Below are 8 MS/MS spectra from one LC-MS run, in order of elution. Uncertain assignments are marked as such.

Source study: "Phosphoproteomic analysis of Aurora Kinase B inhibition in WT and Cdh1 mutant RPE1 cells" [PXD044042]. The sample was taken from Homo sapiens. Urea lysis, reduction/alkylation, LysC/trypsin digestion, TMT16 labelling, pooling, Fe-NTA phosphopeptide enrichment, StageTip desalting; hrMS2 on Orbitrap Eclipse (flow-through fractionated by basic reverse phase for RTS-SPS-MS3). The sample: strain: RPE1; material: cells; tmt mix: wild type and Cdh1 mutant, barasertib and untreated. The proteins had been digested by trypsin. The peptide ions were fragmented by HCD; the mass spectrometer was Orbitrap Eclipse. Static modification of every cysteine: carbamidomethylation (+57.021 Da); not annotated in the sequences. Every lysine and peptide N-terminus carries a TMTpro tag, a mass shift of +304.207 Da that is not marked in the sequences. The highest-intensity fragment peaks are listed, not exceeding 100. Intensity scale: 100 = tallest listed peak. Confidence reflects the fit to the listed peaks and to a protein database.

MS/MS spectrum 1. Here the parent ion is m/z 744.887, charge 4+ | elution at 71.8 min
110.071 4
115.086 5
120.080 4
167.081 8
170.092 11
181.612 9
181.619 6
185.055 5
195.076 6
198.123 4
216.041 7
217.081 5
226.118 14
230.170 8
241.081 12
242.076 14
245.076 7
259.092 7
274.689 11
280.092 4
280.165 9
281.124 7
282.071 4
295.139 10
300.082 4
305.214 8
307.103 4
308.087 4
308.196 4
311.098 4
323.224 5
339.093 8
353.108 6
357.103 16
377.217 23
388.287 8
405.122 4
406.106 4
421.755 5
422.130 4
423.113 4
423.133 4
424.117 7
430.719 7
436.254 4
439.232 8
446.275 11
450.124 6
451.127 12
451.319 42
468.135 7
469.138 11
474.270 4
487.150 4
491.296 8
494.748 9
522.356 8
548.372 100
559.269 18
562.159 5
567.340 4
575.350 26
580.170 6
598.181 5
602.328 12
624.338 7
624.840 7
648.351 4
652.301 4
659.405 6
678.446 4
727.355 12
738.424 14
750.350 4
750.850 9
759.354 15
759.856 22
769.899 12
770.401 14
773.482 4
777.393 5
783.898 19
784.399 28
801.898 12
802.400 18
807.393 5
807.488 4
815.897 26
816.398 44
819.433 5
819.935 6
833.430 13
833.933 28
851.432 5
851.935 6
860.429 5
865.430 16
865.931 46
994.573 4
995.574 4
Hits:
1. MESM[+15.9949]NRPYTSLVPPLS[+79.9663]PQPK, probability 80%
2. M[+15.9949]ESMNRPYTSLVPPLS[+79.9663]PQPK, probability 10%
Same sequence; the site is what is uncertain.
Taxon: Homo sapiens
Peak identities, taking the likeliest candidate:
  274.689 y2++
  305.214 tag ion
  308.196 int PPL
  421.755 y5-H3PO4++
  436.254 b1+
  451.319 y1+
  548.372 y2+
  575.350 y8-H3PO4++
  624.338 y8++
  624.840 y8++ isotope
  659.405 y3-NH3+
  750.350 b10-H2O++
  759.354 b10++
  759.856 b10++ isotope
  773.482 y4+
  815.897 b11++
  816.398 b11++ isotope
  865.430 b12++

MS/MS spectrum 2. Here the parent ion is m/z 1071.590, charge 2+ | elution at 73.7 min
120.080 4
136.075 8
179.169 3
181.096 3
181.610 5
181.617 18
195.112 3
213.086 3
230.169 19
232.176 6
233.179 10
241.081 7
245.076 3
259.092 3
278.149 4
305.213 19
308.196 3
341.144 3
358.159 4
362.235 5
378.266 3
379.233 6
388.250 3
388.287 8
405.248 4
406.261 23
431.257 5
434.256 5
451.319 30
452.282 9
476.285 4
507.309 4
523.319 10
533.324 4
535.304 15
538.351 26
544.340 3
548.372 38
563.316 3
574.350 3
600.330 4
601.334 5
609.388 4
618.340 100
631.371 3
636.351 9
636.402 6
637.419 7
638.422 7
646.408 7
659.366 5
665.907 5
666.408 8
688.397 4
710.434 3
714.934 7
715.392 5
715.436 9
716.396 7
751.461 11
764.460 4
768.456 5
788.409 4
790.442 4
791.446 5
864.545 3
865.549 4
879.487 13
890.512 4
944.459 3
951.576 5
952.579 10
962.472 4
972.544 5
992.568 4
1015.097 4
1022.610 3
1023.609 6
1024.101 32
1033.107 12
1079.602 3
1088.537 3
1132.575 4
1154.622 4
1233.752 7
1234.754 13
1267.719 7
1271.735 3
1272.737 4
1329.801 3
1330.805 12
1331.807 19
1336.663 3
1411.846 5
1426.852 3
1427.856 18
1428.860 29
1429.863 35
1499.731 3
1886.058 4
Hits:
1. TET[+79.9663]PPPLASLNVSK, probability 99%
Taxon: Homo sapiens
Peak identities:
  305.213 tag ion
  308.196 int PPL
  378.266 a1+
  379.233 int PPLA
  405.248 int PPPL
  406.261 b1+
  451.319 y1+
  476.285 int PPPLA
  507.309 a2+
  535.304 b2+
  538.351 y2+
  563.316 int PPPLAS
  618.340 b3-H3PO4+
  637.419 y3+
  715.392 b4-H3PO4+
  751.461 y4+
  864.545 y5+
  951.576 y6+
  1022.610 y7+
  1329.801 y10+
  1426.852 y11+

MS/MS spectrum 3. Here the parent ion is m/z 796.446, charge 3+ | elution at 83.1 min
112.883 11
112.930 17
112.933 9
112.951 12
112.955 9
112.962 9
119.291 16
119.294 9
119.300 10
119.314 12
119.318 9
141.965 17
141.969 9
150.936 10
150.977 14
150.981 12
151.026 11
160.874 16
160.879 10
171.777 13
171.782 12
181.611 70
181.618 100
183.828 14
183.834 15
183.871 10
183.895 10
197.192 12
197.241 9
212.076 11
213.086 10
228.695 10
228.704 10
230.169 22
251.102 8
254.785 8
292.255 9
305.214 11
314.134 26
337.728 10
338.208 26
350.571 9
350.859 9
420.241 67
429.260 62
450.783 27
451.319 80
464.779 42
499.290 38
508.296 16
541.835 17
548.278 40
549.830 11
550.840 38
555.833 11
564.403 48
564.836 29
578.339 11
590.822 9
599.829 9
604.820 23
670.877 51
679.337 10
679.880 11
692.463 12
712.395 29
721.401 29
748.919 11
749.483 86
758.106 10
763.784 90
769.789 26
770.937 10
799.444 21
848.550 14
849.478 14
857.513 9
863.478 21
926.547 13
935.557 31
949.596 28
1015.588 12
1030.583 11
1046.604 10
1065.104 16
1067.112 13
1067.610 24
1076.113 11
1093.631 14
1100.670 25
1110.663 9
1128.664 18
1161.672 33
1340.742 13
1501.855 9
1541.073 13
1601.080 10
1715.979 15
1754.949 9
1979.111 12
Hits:
1. DVRLS[+79.9663]ASLPDTVGQLK, probability 99%
Taxon: Homo sapiens
Peak identities:
  213.086 int PD
  305.214 tag ion
  314.134 int PDT
  338.208 b3++
  420.241 b1+
  429.260 b5-H3PO4++
  451.319 y1+
  464.779 b6-H3PO4++
  508.296 b7-H3PO4++
  548.278 b7-H2O++
  564.403 y2+
  564.836 b8-H3PO4++
  604.820 b8-H2O++
  670.877 b10-H3PO4++
  692.463 y3+
  721.401 b11-H3PO4++
  749.483 y4+
  763.784 precursor-H3PO4+++
  770.937 b12-H3PO4++
  799.444 b13-H3PO4++
  848.550 y5+
  857.513 b5-H3PO4+
  863.478 b14-H3PO4++
  935.557 y15-H3PO4++
  949.596 y6+
  1015.588 b7-H3PO4+
  1046.604 y7-H2O+
  1128.664 b8-H3PO4+
  1161.672 y8+
  1340.742 b10-H3PO4+
  1501.855 y12-H3PO4+

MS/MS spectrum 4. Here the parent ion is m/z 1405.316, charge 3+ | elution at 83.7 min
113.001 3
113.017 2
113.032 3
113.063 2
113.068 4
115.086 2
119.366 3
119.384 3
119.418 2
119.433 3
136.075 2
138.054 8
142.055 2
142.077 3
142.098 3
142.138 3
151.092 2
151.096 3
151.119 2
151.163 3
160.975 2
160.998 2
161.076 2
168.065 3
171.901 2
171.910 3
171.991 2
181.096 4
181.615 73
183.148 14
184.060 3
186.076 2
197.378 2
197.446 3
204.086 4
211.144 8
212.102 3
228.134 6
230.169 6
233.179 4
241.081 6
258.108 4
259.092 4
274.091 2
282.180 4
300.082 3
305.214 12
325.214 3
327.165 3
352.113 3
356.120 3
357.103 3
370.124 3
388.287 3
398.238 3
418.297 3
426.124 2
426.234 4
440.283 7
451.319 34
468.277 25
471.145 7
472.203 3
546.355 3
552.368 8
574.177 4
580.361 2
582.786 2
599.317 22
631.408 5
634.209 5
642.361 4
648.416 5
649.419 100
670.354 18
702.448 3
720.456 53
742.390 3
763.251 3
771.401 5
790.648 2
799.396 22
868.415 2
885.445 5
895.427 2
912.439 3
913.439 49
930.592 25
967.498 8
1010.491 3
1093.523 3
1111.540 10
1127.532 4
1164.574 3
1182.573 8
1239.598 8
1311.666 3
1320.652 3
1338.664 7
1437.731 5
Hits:
1. YMAENPTAGVVQEEEEDNLEYDS[+79.9663]DGNPIAPTK, probability 80%
2. YMAENPTAGVVQEEEEDNLEY[+79.9663]DSDGNPIAPTK, probability 15%
Same sequence; the site is what is uncertain.
Taxon: Homo sapiens
Peak identities, taking the likeliest candidate:
  136.075 Imm-Y
  183.148 int PI-CO
  211.144 int PI
  212.102 int NP
  228.134 int VQ
  241.081 int EE-H2O
  258.108 int QE
  259.092 int EE
  282.180 int PIA
  305.214 tag ion
  325.214 y3++
  327.165 int PTAG
  426.234 int PTAGV
  440.283 a1+
  451.319 y1+
  468.277 b1+
  472.203 int EDNL
  552.368 y2+
  599.317 b2+
  631.408 y3-H2O+
  642.361 a3+
  649.419 y3+
  670.354 b3+
  702.448 y4-H2O+
  720.456 y4+
  771.401 a4+
  799.396 b4+
  885.445 a5+
  895.427 b5-H2O+
  913.439 b5+
  930.592 y6+
  1010.491 b6+
  1093.523 b7-H2O+
  1111.540 b7+
  1164.574 b8-H2O+
  1182.573 b8+
  1239.598 b9+
  1320.652 b10-H2O+
  1338.664 b10+
  1437.731 b11+

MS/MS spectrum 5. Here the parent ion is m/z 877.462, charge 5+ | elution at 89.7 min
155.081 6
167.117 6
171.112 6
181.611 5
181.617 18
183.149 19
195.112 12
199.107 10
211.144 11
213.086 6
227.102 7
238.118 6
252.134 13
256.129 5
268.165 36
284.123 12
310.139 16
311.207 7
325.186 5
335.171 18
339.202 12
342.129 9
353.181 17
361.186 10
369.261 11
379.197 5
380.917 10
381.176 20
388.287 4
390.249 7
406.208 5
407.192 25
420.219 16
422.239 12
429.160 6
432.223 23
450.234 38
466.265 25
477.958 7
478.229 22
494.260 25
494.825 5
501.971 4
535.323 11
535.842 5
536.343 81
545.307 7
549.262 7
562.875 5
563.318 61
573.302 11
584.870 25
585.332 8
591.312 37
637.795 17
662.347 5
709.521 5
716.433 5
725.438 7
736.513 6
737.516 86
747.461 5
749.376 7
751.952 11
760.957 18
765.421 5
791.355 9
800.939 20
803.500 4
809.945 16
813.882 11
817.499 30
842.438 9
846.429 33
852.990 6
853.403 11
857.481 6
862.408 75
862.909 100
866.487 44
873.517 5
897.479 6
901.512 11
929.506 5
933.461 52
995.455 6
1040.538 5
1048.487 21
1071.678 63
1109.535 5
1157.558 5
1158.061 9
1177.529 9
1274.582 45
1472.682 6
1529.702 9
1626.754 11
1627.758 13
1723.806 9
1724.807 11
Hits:
1. KPPGT[+79.9663]PPPSALPLGAPPPDALPPGPTPEDSPSLETGSR, probability 99%
Taxon: Homo sapiens
Peak identities:
  155.081 int PG
  167.117 int PP-CO
  171.112 int LG
  183.149 int LP-CO
  195.112 int PP
  199.107 int PT
  211.144 int LP
  213.086 int PD
  227.102 int PE
  238.118 int PSA-H2O
  252.134 int PPG
  256.129 int PSA
  268.165 int PLG
  284.123 int PDA
  310.139 int PPD
  339.202 int PLGA
  342.129 int PED
  353.181 int PPSA
  369.261 b1++
  379.197 int PPPS
  381.176 int PPDA
  407.192 int PPPD
  420.219 y4+
  429.160 int PEDS
  450.234 int PPPSA
  466.265 int PPSAL
  478.229 int PPPDA
  494.260 int PPDAL
  494.825 b4++
  536.343 b5-H3PO4++
  549.262 y5+
  563.318 int PPPSAL
  584.870 b6-H3PO4++
  585.332 b5++
  591.312 int PPPDAL
  637.795 y12++
  662.347 y6+
  709.521 a1+
  725.438 b9-H3PO4++
  737.516 b1+
  749.376 y7+
  760.957 b10-H3PO4++
  765.421 b9-H2O++
  800.939 b10-H2O++
  809.945 b10++
  813.882 y16++
  817.499 b11-H3PO4++
  846.429 y8+
  853.403 y17-H2O++
  857.481 b11-H2O++
  862.408 y17++
  862.909 y17++ isotope
  866.487 b11++
  933.461 y9+
  1048.487 y10+
  1071.678 b5-H3PO4+
  1157.558 y23++
  1158.061 y23++ isotope
  1177.529 y11+
  1274.582 y12+
  1472.682 y14+
  1529.702 y15+
  1626.754 y16+
  1627.758 y16+ isotope
  1723.806 y17+
  1724.807 y17+ isotope

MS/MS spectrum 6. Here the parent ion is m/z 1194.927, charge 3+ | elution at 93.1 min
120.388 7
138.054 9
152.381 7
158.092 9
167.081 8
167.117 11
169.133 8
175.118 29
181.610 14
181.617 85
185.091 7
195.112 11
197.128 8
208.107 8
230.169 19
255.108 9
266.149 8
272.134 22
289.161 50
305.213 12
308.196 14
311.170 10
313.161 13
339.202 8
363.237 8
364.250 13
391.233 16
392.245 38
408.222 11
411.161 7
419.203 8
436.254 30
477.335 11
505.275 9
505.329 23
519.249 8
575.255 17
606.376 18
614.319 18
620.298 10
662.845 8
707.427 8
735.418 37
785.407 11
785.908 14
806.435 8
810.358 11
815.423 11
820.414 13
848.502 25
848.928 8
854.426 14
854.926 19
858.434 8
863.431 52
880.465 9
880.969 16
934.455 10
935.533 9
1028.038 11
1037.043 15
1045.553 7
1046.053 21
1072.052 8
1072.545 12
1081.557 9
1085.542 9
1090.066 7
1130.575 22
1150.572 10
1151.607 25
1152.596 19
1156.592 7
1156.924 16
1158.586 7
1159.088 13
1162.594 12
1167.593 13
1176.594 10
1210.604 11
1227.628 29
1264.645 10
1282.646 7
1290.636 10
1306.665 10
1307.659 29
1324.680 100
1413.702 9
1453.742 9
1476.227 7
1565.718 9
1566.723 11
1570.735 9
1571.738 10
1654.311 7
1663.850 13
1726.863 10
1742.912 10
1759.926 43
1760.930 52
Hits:
1. SLTEISTDFDRSS[+79.9663]PPLQPPPVNSLTTENR, probability 95%
Taxon: Homo sapiens
Peak identities:
  158.092 y1-NH3+
  167.117 int PP-CO
  169.133 int PV-CO
  175.118 y1+
  195.112 int PP
  197.128 int PV
  272.134 y2-NH3+
  289.161 y2+
  305.213 tag ion
  308.196 int PPL
  311.170 int PVN
  339.202 int PLQ
  364.250 a1+
  391.233 int PPPV
  392.245 b1+
  408.222 int PPVN
  419.203 int FDR
  436.254 int PPLQ
  477.335 a2+
  505.275 int PPPVN
  505.329 b2+
  519.249 y4+
  606.376 b3+
  614.319 y11++
  620.298 y5+
  662.845 y12++
  707.427 a4+
  735.418 b4+
  785.407 b11++
  785.908 b11++ isotope
  820.414 y7+
  848.502 b5+
  863.431 b13-H3PO4++
  880.465 y16++
  880.969 y16++ isotope
  934.455 y8+
  935.533 b6+
  1085.542 y19++
  1130.575 y10+
  1151.607 b8+
  1167.593 y21-H3PO4++
  1210.604 y11-NH3+
  1227.628 y11+
  1306.665 y12-H2O+
  1307.659 y12-NH3+
  1324.680 y12+
  1413.702 b10+
  1742.912 y16-NH3+
  1759.926 y16+
  1760.930 y16+ isotope

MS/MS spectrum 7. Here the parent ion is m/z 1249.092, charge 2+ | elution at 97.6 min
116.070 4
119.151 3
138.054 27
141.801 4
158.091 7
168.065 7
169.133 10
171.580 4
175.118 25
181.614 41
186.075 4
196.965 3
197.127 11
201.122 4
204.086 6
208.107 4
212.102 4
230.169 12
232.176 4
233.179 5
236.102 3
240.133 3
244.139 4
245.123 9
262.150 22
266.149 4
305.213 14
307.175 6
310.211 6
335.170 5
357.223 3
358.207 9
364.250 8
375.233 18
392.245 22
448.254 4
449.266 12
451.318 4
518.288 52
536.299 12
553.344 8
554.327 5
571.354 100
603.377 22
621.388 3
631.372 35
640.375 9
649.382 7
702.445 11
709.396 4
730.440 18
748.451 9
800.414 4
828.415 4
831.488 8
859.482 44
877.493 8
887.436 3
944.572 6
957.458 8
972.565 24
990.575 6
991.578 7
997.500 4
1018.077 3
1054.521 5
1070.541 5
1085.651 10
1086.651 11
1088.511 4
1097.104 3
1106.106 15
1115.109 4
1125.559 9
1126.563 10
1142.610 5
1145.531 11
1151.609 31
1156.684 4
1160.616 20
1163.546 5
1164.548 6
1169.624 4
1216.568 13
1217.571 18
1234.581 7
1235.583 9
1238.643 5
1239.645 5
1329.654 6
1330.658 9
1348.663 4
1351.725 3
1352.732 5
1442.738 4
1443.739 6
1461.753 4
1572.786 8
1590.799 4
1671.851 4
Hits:
1. SGS[+79.9663]IVELIAGGGSSCS[+79.9663]PVLSR, probability 99%
Taxon: Homo sapiens
Peak identities:
  158.091 y1-NH3+
  169.133 int PV-CO
  175.118 y1+
  197.127 int PV
  201.122 int LS
  244.139 y2-H2O+
  245.123 y2-NH3+
  262.150 y2+
  305.213 tag ion
  310.211 int PVL
  357.223 y3-H2O+
  358.207 y3-NH3+
  364.250 a1+
  375.233 y3+
  392.245 b1+
  449.266 b2+
  518.288 b3-H3PO4+
  553.344 y5-H2O+
  554.327 y5-NH3+
  571.354 y5+
  631.372 b4-H3PO4+
  640.375 y6-H3PO4+
  730.440 b5-H3PO4+
  828.415 b5+
  859.482 b6-H3PO4+
  887.436 y8-H3PO4+
  957.458 b6+
  972.565 b7-H3PO4+
  1070.541 b7+
  1085.651 b8-H3PO4+
  1086.651 b8-H3PO4+ isotope
  1088.511 y11-H3PO4+
  1145.531 y12-H3PO4+
  1156.684 b9-H3PO4+
  1216.568 y13-H3PO4+
  1217.571 y13-H3PO4+ isotope
  1329.654 y14-H3PO4+
  1330.658 y14-H3PO4+ isotope
  1442.738 y15-H3PO4+
  1443.739 y15-H3PO4+ isotope

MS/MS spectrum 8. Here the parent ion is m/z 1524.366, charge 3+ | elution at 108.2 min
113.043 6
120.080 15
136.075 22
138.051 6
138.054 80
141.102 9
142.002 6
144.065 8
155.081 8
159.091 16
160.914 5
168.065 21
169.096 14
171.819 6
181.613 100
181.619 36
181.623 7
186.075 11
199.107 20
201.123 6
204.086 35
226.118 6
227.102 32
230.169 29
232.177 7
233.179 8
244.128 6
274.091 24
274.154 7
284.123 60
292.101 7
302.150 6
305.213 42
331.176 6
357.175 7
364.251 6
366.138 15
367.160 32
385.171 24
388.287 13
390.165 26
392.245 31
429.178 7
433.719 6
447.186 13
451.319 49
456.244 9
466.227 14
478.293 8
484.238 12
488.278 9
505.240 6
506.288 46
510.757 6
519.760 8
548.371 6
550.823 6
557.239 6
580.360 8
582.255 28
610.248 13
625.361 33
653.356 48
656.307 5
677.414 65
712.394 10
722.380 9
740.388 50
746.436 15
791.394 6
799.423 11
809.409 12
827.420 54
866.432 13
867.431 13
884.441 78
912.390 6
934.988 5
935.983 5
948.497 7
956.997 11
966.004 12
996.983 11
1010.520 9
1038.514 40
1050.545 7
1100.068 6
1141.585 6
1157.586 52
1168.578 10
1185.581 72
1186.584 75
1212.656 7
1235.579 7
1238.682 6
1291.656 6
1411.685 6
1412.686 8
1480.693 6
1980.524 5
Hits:
1. SNFSSGPGFPEYGYPADTVWPAMEQVSS[+79.9663]RPTS[+79.9663]PEK, probability 30%
2. SNFSSGPGFPEYGYPADTVWPAMEQVS[+79.9663]SRPTS[+79.9663]PEK, probability 20%
3. SNFSSGPGFPEYGYPADTVWPAMEQVSSRPT[+79.9663]S[+79.9663]PEK, probability 20%
4. SNFSSGPGFPEY[+79.9663]GYPADTVWPAMEQVSSRPTS[+79.9663]PEK, probability 5%
Same sequence; the site is what is uncertain.
Peak identities, taking the likeliest candidate:
  120.080 Imm-F
  136.075 Imm-Y
  159.091 Imm-W
  284.123 int PAD
  302.150 int PGF
  305.213 tag ion
  357.175 int EQV
  364.251 a1+
  385.171 int PADT
  390.165 int PEY
  392.245 b1+
  429.178 int PAME
  447.186 int PEYG
  451.319 y1+
  478.293 a2+
  484.238 int PADTV
  488.278 b2-H2O+
  506.288 b2+
  550.823 y7-H3PO4++
  557.239 int PAMEQ
  580.360 y2+
  610.248 int PEYGY
  625.361 a3+
  653.356 b3+
  656.307 int PAMEQV
  677.414 y3+
  712.394 a4+
  722.380 b4-H2O+
  740.388 b4+
  746.436 y4-H3PO4+
  791.394 y11-H3PO4++
  799.423 a5+
  809.409 b5-H2O+
  827.420 b5+
  866.432 b6-H2O+
  867.431 b6-H2O+ isotope
  884.441 b6+
  1010.520 a8+
  1038.514 b8+
  1157.586 a9+
  1185.581 b9+
  1186.584 b9+ isotope
  1411.685 b11+
  1412.686 b11+ isotope